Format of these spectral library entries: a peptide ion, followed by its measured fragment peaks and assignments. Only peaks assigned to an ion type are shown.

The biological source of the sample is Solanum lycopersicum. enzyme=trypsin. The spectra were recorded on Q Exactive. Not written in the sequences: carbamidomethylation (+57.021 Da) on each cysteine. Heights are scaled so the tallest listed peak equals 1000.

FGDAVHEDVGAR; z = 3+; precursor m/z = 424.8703
110.072,227 <imm. H>
120.081,1000 <imm. F>
158.092,36 <y1-NH3>
173.056,22 <int GD>
175.119,118 <y1>
177.103,37 <a2>
187.072,12 <int DA>
205.098,33 <b2>
237.135,23 <int VH>
244.093,129 <int GDA>
267.109,28 <int HE>
303.179,33 <y3>
382.137,31 <int HED>
392.192,257 <y7²⁺>
402.246,160 <y4>
441.727,27 <y8²⁺>
517.273,107 <y5>
534.759,20 <y10²⁺>
563.267,58 <y11²⁺>
628.302,12 <y6-H2O>
646.314,181 <y6>
783.374,222 <y7>
882.447,22 <y8>
Assignment confidence: very strong, 99%

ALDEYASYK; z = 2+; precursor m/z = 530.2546
129.102,267 <y1-H2O>
130.086,86 <y1-NH3>
131.082,60 <int AS-CO>
136.076,202 <imm. Y>
141.066,31 <int AS-H2O>
147.113,192 <y1>
157.134,1000 <a2>
159.077,117 <int AS>
185.129,223 <b2>
201.124,28 <int LD-CO>
217.083,25 <int DE-CO>
229.119,80 <int LD>
235.109,22 <int YA>
245.078,125 <int DE>
300.156,33 <b3>
310.176,164 <y2>
322.140,20 <int YAS>
397.210,235 <y3>
408.143,93 <int DEY>
450.235,23 <y4-H2O>
468.243,130 <y4>
479.180,80 <int DEYA>
631.307,193 <y5>
742.344,25 <y6-H2O>
760.351,136 <y6>
857.369,35 <y7-H2O>
875.381,543 <y7>
Assignment confidence: very strong, 99%

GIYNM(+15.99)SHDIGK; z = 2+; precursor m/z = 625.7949
129.102,303 <y1-H2O>
130.087,151 <y1-NH3>
136.076,1000 <imm. Y>
143.118,712 <a2>
147.113,279 <y1>
171.113,184 <b2>
204.134,249 <y2>
317.220,64 <y3>
340.124,57 <int SHD>
540.744,158 <y9²⁺>
569.311,169 <y5>
656.340,90 <y6>
853.414,64 <y8-CH4SO>
870.374,64 <b8-CH4SO>
917.408,172 <y8>
1016.481,207 <y9-CH4SO>
1080.485,98 <y9>
Assignment confidence: very strong, 99%

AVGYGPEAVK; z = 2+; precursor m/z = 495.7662
129.102,295 <y1-H2O>
130.086,171 <y1-NH3>
136.076,422 <imm. Y>
143.118,1000 <a2>
147.113,230 <y1>
155.081,41 <int GP>
171.113,338 <b2>
227.102,56 <int PE>
228.134,56 <b3>
298.140,41 <int PEA>
317.219,43 <y3>
355.163,45 <int GPEA>
543.315,59 <y5>
600.335,246 <y6>
820.419,529 <y8>
Assignment confidence: very strong, 99%